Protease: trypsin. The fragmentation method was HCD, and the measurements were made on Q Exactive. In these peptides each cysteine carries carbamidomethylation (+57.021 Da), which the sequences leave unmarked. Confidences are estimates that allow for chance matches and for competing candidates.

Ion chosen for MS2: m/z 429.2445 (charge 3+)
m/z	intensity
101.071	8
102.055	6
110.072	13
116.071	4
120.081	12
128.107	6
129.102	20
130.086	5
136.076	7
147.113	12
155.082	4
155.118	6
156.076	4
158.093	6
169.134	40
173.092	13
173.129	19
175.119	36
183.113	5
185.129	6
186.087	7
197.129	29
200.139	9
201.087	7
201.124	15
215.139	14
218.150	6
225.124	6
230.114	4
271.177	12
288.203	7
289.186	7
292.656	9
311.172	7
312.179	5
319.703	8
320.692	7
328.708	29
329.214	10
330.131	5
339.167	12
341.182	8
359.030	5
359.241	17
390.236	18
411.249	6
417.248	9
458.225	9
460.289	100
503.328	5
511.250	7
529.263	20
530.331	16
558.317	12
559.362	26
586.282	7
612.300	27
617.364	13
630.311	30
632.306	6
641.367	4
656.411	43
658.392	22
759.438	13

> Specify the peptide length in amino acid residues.
Residues: 12.

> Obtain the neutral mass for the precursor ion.
Mass (neutral) 1284.712 Da, computed as (m/z − 1.00728) × 3.

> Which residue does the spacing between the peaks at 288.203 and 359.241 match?
Measured gap 71.038 versus residue mass 71.037: a match to alanine (A).

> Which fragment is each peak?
[(175.119, "y1 +R"), (288.203, "y2 +L"), (359.241, "y3 +A"), (460.289, "y4 +T"), (559.362, "y5 +V"), (656.411, "y6 +P"), (328.708, "y6²⁺"), (200.139, "b2 +KA"), (458.225, "b4 +EE"), (529.263, "b5 +A"), (630.311, "b6 +T"), (158.093, "y1-NH3"), (271.177, "y2-NH3"), (319.703, "y6-H2O²⁺"), (183.113, "b2-NH3"), (311.172, "b3-H2O"), (511.250, "b5-H2O"), (612.300, "b6-H2O"), (155.082, "int AT-H2O"), (169.134, "int PV-CO"), (173.092, "int AT"), (173.129, "int VT-CO"), (185.129, "int AL"), (197.129, "int PV"), (201.087, "int AE"), (201.124, "int VT"), (330.131, "int AEE"), (102.055, "imm E")]

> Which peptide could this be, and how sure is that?
KAEEATPVTALR (99%)